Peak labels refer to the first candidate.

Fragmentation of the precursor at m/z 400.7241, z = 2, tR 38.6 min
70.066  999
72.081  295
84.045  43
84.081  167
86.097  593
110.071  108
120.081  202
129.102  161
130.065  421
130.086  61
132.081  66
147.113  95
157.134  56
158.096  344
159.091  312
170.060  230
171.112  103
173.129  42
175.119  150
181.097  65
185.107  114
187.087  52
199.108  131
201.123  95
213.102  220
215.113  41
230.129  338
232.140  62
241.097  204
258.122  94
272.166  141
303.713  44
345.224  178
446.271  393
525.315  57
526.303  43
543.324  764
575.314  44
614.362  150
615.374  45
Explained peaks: y1 at 175.119; y2 at 232.140; y3 at 345.224; y4 at 446.271; y5 at 543.324; y5^2 at 272.166; y6 at 614.362; b2 at 258.122; y2-NH3 at 215.113; y5-H2O at 525.315; y5-NH3 at 526.303; a2 at 230.129; internal IG at 171.112; internal PT-H2O at 181.097; internal PT at 199.108; Imm-P at 70.066; Imm-L/I at 86.097; Imm-W at 159.091
Top hit: WAPTIGR (0.99)
Modifications: none | Calculated mass: 799.4341 Da | Mass error: -0.5 ppm | Intensity explained: 60% | Measured neutral mass: 799.434 Da

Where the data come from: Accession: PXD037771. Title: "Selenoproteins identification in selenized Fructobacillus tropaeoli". In terms of species, the sample is from Fructobacillus tropaeoli. Recorded for this sample: strain: CRL 2034; material: cell-free extract; medium: MRSf; time: 24 h growth; extract: size-exclusion chromatography selenium peak fraction, trypsin digest. The proteins underwent trypsin digestion. Mass spectrometer: Q Exactive HF. Fragmentation method: HCD.